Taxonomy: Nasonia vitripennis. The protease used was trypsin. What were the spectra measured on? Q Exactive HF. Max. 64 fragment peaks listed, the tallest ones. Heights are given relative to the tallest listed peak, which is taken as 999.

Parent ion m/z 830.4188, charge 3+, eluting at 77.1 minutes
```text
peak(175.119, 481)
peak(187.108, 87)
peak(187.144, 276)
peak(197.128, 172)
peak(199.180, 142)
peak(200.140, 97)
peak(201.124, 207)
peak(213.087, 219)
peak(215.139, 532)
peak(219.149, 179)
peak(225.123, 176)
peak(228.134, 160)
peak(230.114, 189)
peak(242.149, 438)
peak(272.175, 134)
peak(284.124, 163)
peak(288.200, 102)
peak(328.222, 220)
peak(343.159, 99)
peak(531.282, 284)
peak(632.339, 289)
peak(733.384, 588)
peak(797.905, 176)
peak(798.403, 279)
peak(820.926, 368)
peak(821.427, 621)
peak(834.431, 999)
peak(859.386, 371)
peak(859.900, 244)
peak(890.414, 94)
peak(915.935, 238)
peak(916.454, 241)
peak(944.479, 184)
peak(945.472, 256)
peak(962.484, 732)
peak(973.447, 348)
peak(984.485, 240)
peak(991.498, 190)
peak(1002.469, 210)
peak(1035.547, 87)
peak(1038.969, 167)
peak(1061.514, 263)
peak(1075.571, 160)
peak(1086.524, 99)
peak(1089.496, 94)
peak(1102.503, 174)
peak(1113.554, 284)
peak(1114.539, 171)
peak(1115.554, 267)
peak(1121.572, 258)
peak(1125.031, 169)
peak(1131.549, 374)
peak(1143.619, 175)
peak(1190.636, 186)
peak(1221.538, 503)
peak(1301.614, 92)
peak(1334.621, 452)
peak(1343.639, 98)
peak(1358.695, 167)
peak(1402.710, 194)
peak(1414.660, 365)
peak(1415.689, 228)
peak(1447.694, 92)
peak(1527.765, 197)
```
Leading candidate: LQEFLEHSFPDALQTTTLQDR, 99%
Modifications: none
Elemental formula: C110H169N29O37
Calculated mass: 2488.2234 Da
Mass error: +4.5 ppm
Intensity explained: 51%
Labelled peaks:
175.119  y1
187.144  int TL-CO
197.128  int TL-H2O
213.087  int PD
215.139  int TL
225.123  b2-NH3
230.114  int QT
242.149  b2
284.124  int PDA
531.282  y4
632.339  y5
733.384  y6
834.431  y7
944.479  y8-H2O
945.472  y8-NH3
962.484  y8
984.485  b8
1075.571  y9
1113.554  b9-H2O
1114.539  b9-NH3
1115.554  y19-H2O(2+)
1131.549  b9
1343.639  b11
1358.695  y12
1414.660  b12
1527.765  b13